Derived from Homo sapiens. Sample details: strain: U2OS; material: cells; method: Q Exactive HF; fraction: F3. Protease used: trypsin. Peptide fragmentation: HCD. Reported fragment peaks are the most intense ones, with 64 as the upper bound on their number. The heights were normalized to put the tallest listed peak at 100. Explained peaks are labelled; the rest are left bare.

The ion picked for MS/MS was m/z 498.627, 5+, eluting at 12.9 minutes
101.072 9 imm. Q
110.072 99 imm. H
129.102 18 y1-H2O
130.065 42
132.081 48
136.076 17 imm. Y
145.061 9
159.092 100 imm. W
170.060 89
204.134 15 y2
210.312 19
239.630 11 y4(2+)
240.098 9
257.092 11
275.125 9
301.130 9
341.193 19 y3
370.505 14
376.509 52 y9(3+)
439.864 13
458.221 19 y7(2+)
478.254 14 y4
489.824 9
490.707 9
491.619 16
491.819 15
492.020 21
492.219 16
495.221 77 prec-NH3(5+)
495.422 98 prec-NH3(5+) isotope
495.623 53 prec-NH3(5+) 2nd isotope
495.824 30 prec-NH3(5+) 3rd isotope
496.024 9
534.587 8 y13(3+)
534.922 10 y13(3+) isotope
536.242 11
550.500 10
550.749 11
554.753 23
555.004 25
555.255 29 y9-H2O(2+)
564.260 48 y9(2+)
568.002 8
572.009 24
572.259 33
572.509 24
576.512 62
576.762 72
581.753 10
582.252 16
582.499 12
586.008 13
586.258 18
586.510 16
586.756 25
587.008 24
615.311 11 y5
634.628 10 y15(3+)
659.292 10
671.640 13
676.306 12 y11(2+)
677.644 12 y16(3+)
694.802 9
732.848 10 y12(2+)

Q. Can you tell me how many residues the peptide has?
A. 20 amino acid residues.

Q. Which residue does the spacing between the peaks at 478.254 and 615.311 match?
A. The spacing of 137.057 matches histidine (H), whose residue mass is 137.059.

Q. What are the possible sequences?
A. WSGQEHYHLSHPDHYHHHGK (very strong)

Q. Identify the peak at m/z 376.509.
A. The identity of the m/z 376.509 peak is y9(3+): the last 9 residues (PDHYHHHGK), charge 3+.

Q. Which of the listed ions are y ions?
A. y2, y3, y4, y5, y7, y9, y11, y12, y13, y15 and y16.

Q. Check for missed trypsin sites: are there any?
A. Zero missed sites.

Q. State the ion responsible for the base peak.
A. m/z 159.092 is imm. W: the immonium ion of tryptophan.